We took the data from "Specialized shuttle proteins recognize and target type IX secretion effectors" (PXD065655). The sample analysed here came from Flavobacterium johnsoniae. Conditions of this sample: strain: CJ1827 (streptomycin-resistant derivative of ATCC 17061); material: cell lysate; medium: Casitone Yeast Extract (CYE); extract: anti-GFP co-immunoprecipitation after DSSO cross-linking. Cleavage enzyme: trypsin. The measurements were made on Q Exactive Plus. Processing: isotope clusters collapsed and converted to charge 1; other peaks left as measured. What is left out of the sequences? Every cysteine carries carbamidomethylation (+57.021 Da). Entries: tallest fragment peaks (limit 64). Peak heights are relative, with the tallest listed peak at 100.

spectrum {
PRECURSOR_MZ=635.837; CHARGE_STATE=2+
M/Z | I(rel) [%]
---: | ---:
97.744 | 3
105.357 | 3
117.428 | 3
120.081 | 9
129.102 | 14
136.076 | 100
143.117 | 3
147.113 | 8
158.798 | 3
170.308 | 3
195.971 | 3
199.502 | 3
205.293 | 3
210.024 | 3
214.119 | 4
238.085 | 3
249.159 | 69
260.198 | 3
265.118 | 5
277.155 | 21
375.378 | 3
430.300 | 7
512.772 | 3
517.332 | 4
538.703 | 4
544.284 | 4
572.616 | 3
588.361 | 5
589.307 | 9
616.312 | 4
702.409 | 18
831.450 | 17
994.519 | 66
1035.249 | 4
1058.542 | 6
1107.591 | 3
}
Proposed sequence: YLYENASGLLK
Probability: 0.99
Modifications: none
Molecular formula: C59H91N13O18
Matched intensity: 79%
Bonds covered: 9 of 10
Protein: Hypothetical lipoprotein (Fjoh_2151, A5FHZ5)
Precursor neutral mass: 1269.659 Da
Order taken from the database: G8-L9
Annotated peaks: 129.10 (y1-H2O); 136.08 (immonium Y); 147.11 (y1); 249.16 (a2); 260.20 (y2); 277.16 (b2); 430.30 (y4); 517.33 (y5); 588.36 (y6); 702.41 (y7); 831.45 (y8); 994.52 (y9); 1107.59 (y10)